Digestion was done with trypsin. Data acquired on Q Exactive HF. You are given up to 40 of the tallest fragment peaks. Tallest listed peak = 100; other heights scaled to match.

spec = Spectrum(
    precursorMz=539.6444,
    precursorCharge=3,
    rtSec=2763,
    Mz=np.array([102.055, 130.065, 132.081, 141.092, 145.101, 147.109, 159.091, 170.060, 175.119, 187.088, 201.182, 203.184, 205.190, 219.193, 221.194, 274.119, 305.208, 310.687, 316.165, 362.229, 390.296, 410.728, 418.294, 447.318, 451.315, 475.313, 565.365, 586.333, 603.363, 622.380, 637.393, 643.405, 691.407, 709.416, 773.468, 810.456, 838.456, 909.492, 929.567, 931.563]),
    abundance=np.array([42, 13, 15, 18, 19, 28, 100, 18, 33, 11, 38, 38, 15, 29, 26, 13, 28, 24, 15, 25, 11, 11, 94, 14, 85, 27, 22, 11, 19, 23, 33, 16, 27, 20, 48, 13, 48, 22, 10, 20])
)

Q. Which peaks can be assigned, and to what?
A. 102.055 imm E | 159.091 imm W | 310.687 y2-17^2 | 390.296 a1 | 418.294 b1 | 451.315 y1 | 565.365 b2 | 622.380 b3 | 637.393 y2 | 691.407 b4-18 | 709.416 b4 | 810.456 a5 | 838.456 b5 | 909.492 b6

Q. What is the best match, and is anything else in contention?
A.
#1 [iTRAQ8plex]-IFGSEAAWK[iTRAQ8plex] (secure)